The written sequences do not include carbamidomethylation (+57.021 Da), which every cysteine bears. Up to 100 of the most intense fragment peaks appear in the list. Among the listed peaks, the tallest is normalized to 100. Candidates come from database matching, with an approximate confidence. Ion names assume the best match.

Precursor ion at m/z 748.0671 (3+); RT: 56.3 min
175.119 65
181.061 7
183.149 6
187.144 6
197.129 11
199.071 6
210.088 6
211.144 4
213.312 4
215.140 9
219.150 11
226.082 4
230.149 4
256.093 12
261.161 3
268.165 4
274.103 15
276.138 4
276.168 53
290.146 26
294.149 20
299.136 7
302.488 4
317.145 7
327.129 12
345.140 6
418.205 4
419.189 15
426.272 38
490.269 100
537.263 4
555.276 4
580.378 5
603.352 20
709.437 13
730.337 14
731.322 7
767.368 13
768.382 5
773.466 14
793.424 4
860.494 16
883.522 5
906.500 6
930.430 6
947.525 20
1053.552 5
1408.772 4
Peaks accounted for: y_2 294.149 | y_4 490.269 | y_5 603.352 | y_7 773.466 | y_8 860.494 | y_9 947.525 | b_3 274.103 | b_4 345.140 | b_6 555.276 | b_10 1053.552 | y_2-CH4SO 230.149 | y_2-H2O 276.138 | y_4-CH4SO 426.272 | y_9-CH4SO 883.522 | b_2-H2O 199.071 | b_3-H2O 256.093 | b_4-H2O 327.129 | b_6-H2O 537.263 | b_8-H2O 793.424 | b_9-H2O 906.500 | a_4 317.145 | internal PI-CO 183.149 | internal PV 197.129 | internal PI 211.144 | internal PIKQI 580.378
Best match: ESGAPIKQIENQSSGIIPVM[Oxidation]K, near certain
Modified residues: oxidation on M20 | Calculated mass: 2241.1675 Da | Precursor mass error: +5.3 ppm | Backbone bonds with an ion: 10 of 20 | Neutral mass: 2241.179 Da | Stretches of unproven order: E1-G3, P5-I6, K7-E10, N11-Q12, G15-I16, P18-V19, M20-K21

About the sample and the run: Material from Microbacterium sp. was analysed. Sample details: strain: HG3. Peptides were produced with trypsin as the protease. These spectra were measured on Q Exactive HF.